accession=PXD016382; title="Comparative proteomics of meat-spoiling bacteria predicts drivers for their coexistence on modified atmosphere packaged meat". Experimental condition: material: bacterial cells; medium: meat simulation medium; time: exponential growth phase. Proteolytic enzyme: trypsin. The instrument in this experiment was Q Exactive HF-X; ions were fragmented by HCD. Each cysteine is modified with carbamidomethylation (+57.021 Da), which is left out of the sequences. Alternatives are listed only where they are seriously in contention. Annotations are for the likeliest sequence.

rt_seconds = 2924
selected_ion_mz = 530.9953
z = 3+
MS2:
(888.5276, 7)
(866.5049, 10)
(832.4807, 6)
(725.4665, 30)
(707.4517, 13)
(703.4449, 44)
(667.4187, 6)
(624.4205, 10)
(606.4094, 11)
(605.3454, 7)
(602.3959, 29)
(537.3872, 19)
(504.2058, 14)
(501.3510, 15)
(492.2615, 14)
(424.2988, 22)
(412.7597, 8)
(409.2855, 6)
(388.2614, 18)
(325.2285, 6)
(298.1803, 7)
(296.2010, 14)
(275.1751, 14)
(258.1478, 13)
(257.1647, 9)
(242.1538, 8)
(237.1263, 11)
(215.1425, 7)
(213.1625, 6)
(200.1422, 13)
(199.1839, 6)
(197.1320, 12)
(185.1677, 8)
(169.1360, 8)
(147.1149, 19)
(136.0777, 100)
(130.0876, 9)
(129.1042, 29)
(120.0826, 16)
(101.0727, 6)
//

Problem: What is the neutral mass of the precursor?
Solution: (m/z − 1.00728) × 3 = 1589.964 Da.

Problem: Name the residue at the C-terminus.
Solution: Lysine (K)

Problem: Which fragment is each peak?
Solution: immonium Q = 101.0727; y1-H2O = 129.1042; y1-NH3 = 130.0876; immonium Y = 136.0777; y1 = 147.1149; int(PV-CO) = 169.1360; int(VI-CO) = 185.1677; int(PV) = 197.1320; int(VI) = 213.1625; int(TL) = 215.1425; int(LQ) = 242.1538; y2-H2O = 257.1647; y2-NH3 = 258.1478; y2 = 275.1751; int(PVV) = 296.2010; b3 = 325.2285; y3 = 388.2614; int(PVVI) = 409.2855; b4 = 424.2988; y4 = 501.3510; b5 = 537.3872; y5 = 602.3959; b6-H2O = 606.4094; b6 = 624.4205; y6 = 703.4449; b7-H2O = 707.4517; b7 = 725.4665; y7 = 866.5049; b8 = 888.5276

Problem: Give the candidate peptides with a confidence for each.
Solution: KPVVISTYTTLLQK
Probability correct: 0.99

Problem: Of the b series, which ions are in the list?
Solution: b3, b4, b5, b6, b7 and b8.

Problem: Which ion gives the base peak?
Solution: That peak, m/z 136.0777, is immonium Y: the immonium ion of tyrosine.

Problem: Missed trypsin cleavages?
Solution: There are none.